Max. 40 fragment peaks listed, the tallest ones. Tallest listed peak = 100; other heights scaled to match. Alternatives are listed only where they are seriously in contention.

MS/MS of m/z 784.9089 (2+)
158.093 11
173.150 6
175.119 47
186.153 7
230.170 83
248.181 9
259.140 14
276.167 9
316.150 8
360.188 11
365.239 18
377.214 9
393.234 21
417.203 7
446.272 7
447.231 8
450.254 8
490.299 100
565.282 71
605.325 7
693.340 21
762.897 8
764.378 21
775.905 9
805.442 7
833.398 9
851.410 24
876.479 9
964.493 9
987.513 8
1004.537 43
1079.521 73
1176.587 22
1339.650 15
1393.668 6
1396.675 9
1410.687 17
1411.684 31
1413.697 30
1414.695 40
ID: (tmt)-YGDQASIDITTR
Match confidence: 99%
Formula: C64[13C]4H110N17[15N]O24
Monoisotopic mass: 1567.8045 Da
Backbone bonds with an ion: 11 of 11
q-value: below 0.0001
Protein: Ferredoxin--nitrite reductase (nirA, P39661)
Organism: Synechococcus elongatus
Observed mass: 1567.803 Da
Residues whose order the peaks leave open: none
Ions assigned: 158.093 [y1-NH3]; 175.119 [y1]; 230.170 [whole tag]; 259.140 [y2-NH3]; 276.167 [y2]; 316.150 [internal-SID]; 360.188 [y3-NH3]; 365.239 [a1]; 377.214 [y3]; 393.234 [b1]; 450.254 [b2]; 490.299 [y4]; 565.282 [b3]; 605.325 [y5]; 693.340 [b4]; 764.378 [b5]; 775.905 [precursor-H2O++]; 805.442 [y7]; 833.398 [b6-H2O]; 851.410 [b6]; 876.479 [y8]; 964.493 [b7]; 987.513 [y9-NH3]; 1004.537 [y9]; 1079.521 [b8]; 1176.587 [y11]

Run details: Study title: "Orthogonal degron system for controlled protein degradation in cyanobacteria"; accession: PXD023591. Sample from Synechococcus elongatus PCC 7942 = FACHB-805. Experimental condition: strain: PCC 7942; method: TMT labelling, nanoLC-MS/MS Q Exactive HF-X, HCD DDA; mixed conditions: uninduced, 2 h induced, 4 h induced degron system (3 replicates each). Enzyme used for proteolysis: trypsin.